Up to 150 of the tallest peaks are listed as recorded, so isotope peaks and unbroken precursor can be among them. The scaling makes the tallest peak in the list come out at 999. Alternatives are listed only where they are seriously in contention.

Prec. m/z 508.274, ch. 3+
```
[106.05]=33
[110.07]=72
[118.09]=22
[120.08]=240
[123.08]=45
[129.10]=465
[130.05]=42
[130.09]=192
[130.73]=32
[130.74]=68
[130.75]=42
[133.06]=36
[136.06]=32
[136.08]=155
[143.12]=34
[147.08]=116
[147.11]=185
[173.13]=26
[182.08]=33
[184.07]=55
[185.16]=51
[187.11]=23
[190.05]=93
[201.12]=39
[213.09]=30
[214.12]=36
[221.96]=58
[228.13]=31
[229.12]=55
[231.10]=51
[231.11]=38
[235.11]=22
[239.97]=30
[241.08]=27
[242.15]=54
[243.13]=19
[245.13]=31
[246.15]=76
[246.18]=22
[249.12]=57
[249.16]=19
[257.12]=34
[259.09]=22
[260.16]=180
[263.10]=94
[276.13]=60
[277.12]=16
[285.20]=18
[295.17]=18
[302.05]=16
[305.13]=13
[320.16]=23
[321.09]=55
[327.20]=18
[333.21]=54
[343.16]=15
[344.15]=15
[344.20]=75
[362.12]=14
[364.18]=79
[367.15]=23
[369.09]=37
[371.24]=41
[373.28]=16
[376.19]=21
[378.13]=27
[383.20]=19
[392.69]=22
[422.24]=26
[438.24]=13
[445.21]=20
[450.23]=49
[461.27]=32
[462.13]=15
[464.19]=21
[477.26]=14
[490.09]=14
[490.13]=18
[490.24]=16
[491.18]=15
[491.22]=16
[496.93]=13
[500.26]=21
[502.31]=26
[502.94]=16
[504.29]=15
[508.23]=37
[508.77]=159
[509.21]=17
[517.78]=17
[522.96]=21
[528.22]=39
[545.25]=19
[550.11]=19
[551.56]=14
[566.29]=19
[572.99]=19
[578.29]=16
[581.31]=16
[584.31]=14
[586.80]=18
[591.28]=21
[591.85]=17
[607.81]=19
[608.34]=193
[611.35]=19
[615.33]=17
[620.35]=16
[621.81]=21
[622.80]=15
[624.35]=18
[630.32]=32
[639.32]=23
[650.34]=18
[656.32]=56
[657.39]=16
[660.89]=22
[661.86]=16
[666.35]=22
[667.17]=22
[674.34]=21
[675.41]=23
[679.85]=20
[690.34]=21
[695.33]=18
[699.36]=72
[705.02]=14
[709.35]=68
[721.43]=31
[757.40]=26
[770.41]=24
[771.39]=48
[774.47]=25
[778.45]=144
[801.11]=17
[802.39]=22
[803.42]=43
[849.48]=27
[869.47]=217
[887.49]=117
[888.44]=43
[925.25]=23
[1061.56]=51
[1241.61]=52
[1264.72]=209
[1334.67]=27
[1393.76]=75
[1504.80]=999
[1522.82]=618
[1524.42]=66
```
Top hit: EEMRKAGIFQSVK (0.99)
Modifications: none; Formula: C66H111N19O20S; Calculated mass: 1521.7973 Da; Bond coverage: 10 of 12; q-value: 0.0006; Protein: Cytochrome c oxidase subunit 6C (COX6C, P09669); Protein positions: 63-75; Residues whose order the peaks leave open: M3-K5
Peaks accounted for: 120.08 [imm. F], 129.10 [y1-H2O], 130.09 [y1-NH3], 147.11 [y1], 231.10 [a2], 241.08 [b2-H2O], 242.15 [internal AGI], 246.18 [y2], 259.09 [b2], 333.21 [y3], 364.18 [b6-H2O^2], 392.69 [b7-H2O^2], 422.24 [y11^3], 461.27 [y4], 528.22 [b4-H2O], 586.80 [b10-H2O^2], 608.34 [y5], 624.35 [y11-NH3^2], 630.32 [b11-H2O^2], 639.32 [b11^2], 656.32 [b5-H2O], 674.34 [b5], 679.85 [b12-H2O^2], 721.43 [y6], 778.45 [y7], 802.39 [b7], 849.48 [y8], 1264.72 [y11], 1393.76 [y12]

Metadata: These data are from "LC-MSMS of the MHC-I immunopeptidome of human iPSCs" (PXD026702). The sample derives from Homo sapiens. Sample conditions: strain: Fibro-iPSC; material: cells; treatment: untreated; extract: MHC class I immunoprecipitation (W6/32). A protease was not used on the sample before the peptides were measured. Tandem mass spectra were obtained on Q Exactive HF.